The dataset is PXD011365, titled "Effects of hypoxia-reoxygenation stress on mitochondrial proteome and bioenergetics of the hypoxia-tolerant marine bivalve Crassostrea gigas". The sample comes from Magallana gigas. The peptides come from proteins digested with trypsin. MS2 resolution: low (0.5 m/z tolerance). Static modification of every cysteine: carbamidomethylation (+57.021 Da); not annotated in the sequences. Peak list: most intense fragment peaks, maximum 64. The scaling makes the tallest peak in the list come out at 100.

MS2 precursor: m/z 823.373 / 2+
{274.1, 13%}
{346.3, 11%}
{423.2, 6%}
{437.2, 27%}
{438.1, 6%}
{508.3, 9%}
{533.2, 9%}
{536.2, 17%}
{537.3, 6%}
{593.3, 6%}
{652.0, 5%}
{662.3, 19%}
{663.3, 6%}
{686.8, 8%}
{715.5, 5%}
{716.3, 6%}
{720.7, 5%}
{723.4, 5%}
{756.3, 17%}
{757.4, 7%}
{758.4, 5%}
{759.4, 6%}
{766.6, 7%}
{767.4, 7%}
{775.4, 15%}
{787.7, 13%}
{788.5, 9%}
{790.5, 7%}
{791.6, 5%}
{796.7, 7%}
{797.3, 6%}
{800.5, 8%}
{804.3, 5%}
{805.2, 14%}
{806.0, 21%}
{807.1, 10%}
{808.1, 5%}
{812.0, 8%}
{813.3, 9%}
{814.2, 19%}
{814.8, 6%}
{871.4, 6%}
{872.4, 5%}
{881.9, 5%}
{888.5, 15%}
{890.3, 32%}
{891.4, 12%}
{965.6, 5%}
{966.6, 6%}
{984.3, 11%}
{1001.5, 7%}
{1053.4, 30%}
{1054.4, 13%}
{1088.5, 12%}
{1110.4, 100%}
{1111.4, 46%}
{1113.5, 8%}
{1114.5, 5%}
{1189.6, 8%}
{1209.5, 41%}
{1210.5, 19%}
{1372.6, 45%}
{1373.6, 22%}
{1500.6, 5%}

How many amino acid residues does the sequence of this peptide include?
Number of residues: 13.

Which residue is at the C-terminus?
K (lysine).

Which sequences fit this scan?
LCYVGYDIEQEEK, probability 99%

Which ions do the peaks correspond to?
274.1	b2
437.2	b3
438.1	b3+i
508.3	a4
533.2	y4
536.2	b4
537.3	b4+i
593.3	b5
662.3	y5
663.3	y5+i
686.8	y11^2
756.3	b6
775.4	y6
814.2	p-H2O^2
871.4	b7
890.3	y7
891.4	y7+i
984.3	b8
1053.4	y8
1054.4	y8+i
1110.4	y9
1111.4	y9+i
1113.5	b9
1114.5	b9+i
1209.5	y10
1210.5	y10+i
1372.6	y11
1373.6	y11+i

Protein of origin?
Actin-related protein 2 (CGI_10013850, K1QFS4), residues 220 to 232; number of other genes with the same peptide: 3.

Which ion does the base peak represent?
What appears at m/z 1110.4 is y9, namely the last 9 residues (GYDIEQEEK), charge 1+.

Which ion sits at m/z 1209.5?
The signal at m/z 1209.5 is annotated y10: the last 10 residues (VGYDIEQEEK), charge 1+.

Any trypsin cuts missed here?
None.